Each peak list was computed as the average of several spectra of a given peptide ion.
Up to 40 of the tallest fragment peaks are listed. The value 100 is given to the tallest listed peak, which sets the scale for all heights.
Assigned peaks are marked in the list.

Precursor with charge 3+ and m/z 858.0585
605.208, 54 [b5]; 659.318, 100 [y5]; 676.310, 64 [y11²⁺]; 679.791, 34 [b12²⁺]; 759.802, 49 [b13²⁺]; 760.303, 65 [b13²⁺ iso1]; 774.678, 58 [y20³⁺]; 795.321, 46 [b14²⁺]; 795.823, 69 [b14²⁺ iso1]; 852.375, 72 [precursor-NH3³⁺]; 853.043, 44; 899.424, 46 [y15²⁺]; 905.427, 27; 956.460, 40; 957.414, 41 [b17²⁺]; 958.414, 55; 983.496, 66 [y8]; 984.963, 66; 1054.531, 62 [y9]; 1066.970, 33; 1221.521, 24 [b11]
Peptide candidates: {"SYC(+57.02)GHGIGELFHC(+57.02)APNIPHYSR": 0.90}
PTMs: carbamidomethylation on C3 and carbamidomethylation on C13; Formula: C113H162N34O32S2; Monoisotopic mass: 2571.1536 Da; Backbone bonds with an ion: 8 of 21; Order taken from the database: S1-Y2, C3-H5, G6-I7, G8-F11, P15-I17, P18-R22

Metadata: The biological material was derived from Zea mays. Fragmentation method: CID.